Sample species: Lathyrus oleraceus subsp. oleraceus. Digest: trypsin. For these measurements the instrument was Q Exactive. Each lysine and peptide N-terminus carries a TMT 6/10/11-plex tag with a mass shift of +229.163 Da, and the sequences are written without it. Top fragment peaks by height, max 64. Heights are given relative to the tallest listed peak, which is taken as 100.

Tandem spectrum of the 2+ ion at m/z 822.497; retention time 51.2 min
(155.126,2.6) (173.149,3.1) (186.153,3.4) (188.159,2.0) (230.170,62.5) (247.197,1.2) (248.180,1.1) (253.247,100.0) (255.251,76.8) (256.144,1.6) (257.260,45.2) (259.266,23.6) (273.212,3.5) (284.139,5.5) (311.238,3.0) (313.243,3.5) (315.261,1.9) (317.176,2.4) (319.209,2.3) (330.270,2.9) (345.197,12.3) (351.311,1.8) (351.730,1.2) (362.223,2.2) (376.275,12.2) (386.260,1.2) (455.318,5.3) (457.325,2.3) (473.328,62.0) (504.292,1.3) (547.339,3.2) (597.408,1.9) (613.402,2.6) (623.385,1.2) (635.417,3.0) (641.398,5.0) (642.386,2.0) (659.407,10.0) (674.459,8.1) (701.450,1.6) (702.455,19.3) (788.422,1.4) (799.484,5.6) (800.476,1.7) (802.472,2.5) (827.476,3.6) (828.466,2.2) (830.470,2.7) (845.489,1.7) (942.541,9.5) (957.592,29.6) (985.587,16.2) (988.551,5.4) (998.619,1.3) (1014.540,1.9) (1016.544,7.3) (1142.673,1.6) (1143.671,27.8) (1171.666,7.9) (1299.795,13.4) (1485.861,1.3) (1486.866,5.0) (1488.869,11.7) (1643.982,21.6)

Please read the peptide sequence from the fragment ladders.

The neutral mass calculated from the precursor m/z 822.497 and charge 2+ is 1642.979 Da.

y ladder, starting at 19.018 for water plus a proton, read from the C-terminus:
y1 376.275: +357.257 = K(+229.16)
y2 473.328: +97.053 = P
y3 659.407: +186.079 = W
y4 845.489: +186.082 = W
y5 942.541: +97.052 = P
y6 1299.795: +357.254 = K(+229.16)
Intact peptide (MH+) less the final y ion: 344.19 = D with the terminal +229.16

b series, read from the N-terminus, starting from a proton (1.007):
b1 345.197: +344.190 = D with the terminal +229.16
b2 702.455: +357.258 = K(+229.16)
b4 985.587: +283.132 = a gap, perhaps P + W
b5 1171.666: +186.079 = W
The last b ion falls 454.31 short of MH+ minus water, which corresponds to a gap, perhaps K(+229.16) + P

The matched peptide reads DKPWWPK and has a calculated mass of 1642.980 Da.

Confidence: 0.99
Annotation: 230.17 is tag ion, 345.20 is b1, 376.28 is y1, 455.32 is y2-H2O, 473.33 is y2, 641.40 is y3-H2O, 642.39 is y3-NH3, 659.41 is y3, 674.46 is a2, 702.46 is b2, 827.48 is y4-H2O, 828.47 is y4-NH3, 845.49 is y4, 942.54 is y5, 957.59 is a4, 985.59 is b4, 1143.67 is a5, 1171.67 is b5, 1299.80 is y6, 1643.98 is p